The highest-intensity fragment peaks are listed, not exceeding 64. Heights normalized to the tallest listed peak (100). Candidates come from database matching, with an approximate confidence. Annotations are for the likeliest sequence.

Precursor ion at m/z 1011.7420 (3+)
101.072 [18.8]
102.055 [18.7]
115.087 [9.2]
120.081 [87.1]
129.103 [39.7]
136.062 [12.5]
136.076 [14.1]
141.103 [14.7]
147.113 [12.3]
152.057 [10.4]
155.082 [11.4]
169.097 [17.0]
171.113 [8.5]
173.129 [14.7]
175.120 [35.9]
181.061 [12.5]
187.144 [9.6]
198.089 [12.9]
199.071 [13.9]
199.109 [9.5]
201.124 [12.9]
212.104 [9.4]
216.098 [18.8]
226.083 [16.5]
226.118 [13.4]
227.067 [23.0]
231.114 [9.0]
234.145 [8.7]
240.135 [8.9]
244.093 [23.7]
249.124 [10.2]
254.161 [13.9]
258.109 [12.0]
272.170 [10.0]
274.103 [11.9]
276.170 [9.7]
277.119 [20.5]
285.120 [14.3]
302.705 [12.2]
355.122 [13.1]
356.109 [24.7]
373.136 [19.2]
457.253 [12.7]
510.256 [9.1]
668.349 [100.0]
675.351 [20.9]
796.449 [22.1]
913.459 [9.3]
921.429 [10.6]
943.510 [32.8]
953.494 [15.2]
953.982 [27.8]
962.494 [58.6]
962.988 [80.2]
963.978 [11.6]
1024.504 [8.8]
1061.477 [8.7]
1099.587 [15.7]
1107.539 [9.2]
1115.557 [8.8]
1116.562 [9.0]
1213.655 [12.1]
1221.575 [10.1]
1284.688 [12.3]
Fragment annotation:
* 175.12 = y1 +R
* 457.25 = y4 +GPQ
* 668.35 = y6 +PN
* 796.45 = y7 +K
* 943.51 = y8 +F
* 1099.59 = y10 +GV
* 1213.66 = y11 +N
* 1284.69 = y12 +A
* 244.09 = b2 +QD
* 373.14 = b3 +E
* 921.43 = y17-NH3 2+
* 226.08 = b2-H2O
* 227.07 = b2-NH3
* 355.12 = b3-H2O
* 356.11 = b3-NH3
* 101.07 = a1
* 216.10 = a2
* 155.08 = internal GP
* 212.10 = internal PN
* 226.12 = internal PQ
* 249.12 = internal EF-CO
* 276.17 = internal FK
* 277.12 = internal EF
* 102.06 = imm E
* 120.08 = imm F
Call: QDEFEES[+79.9663]DDEDMAQANGVFKPNGPQR (prob. 0.90)
Mods: phosphorylation on S7
Chemical formula: C122H182N35O52PS
Calculated mass: 3032.2131 Da
Error: -3.0 ppm
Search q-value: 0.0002
From protein: histone deacetylase (hda-3, Q7SEB0)
Location: 441-466
Order not shown by the fragments: Q1-D2, F4-Q14, G17-V18, P21-N22, G23-Q25

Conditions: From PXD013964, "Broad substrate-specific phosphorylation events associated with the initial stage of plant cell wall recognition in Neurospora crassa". Organism of origin: Neurospora crassa. Recorded for this sample: strain: FGSC 2489; genotype: wild type; medium: Vogel's salts, pre-grown on 2% sucrose; treatment: cellobiose; dose: 0.5%; time: 2 minute; extract: IMAC phosphopeptide enrichment. Cleavage enzyme: trypsin. Instrument for these spectra: Q Exactive.